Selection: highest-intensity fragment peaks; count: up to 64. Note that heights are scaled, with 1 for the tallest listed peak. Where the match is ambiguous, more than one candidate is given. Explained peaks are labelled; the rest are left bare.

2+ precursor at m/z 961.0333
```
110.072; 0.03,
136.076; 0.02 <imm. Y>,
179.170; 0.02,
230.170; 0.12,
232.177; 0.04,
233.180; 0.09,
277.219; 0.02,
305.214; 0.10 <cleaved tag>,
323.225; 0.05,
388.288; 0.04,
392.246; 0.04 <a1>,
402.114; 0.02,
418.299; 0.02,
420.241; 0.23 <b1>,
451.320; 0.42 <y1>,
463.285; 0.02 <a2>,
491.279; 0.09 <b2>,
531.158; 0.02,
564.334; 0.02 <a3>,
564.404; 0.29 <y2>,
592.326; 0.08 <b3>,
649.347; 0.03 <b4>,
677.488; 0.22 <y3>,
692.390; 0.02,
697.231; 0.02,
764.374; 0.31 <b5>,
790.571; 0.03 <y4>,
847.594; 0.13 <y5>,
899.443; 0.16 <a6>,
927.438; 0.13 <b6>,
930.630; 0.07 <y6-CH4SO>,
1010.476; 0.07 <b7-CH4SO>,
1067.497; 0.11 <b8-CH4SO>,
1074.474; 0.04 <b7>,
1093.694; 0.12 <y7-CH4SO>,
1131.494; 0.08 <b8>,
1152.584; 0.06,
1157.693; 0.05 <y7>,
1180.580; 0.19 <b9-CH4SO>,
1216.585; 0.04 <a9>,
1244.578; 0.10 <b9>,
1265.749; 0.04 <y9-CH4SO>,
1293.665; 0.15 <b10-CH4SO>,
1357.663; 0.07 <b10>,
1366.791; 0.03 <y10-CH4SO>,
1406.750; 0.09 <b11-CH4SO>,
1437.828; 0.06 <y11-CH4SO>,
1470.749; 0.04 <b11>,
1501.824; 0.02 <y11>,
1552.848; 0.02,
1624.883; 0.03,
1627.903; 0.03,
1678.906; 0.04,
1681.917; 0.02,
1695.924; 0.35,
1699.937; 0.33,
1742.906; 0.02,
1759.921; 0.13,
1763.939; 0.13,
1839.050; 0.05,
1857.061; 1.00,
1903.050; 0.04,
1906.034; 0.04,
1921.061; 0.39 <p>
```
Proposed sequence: (tmtpro)-DATGDYM(ox)GIILK(tmtpro)
Reliability: confident, 99%
Formula: C73[13C]14H143N15[15N]4O26S
Theoretical neutral mass: 1920.0523 Da
Error: -0.2 ppm
Matched intensity: 60%
Backbone bonds with an ion: 11 of 11
Protein: Laminin subunit alpha-5 (LOC103055002, A0A9F2R8Z5)
Protein positions: 1139-1150

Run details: Sampled organism(s): Python bivittatus. Conditions of this sample: material: heart ventricle tissue; mixed: pooled feeding timepoints (TMT multiplex). Proteolysis: trypsin. The peptides were measured on Q Exactive HF-X. Processing: isotope clusters collapsed and converted to charge 1; other peaks left as measured.